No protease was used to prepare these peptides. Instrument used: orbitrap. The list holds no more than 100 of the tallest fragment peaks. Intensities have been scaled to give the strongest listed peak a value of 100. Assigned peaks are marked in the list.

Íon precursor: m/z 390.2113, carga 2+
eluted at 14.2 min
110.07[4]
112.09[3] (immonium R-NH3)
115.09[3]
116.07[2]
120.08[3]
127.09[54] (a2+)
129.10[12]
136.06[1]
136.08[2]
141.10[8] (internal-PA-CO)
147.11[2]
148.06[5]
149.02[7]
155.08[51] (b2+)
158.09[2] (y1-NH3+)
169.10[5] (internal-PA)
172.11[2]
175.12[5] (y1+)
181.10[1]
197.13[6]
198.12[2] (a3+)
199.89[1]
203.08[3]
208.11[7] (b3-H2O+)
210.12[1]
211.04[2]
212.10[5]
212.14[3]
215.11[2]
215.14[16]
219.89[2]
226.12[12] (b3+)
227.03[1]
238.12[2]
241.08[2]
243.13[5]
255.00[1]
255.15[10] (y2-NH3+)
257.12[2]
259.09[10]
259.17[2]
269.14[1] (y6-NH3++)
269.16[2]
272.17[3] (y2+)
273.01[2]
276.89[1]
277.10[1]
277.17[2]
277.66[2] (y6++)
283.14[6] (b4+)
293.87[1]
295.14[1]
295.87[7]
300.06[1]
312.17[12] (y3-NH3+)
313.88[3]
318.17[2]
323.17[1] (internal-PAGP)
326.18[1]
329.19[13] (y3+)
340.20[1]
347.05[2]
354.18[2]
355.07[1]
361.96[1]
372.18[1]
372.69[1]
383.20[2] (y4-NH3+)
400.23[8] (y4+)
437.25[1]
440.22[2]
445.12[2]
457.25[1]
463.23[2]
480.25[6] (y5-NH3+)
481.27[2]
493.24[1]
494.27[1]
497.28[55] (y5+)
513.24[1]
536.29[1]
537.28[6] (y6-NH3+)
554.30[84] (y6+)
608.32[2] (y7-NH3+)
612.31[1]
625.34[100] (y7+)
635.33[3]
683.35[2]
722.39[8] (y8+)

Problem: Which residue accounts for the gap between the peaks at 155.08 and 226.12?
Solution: Subtraction gives 71.04, which matches the residue mass of alanine (A) (71.04).

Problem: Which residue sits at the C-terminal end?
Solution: Arginine, i.e. R.

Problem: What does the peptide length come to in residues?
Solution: Its length is 9 residues.

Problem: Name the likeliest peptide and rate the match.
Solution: GPAGPAGPR (prob. 0.99)

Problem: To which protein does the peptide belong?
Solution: Collagen alpha-2(I) chain (COL1A2, P08123), residues 274 to 282.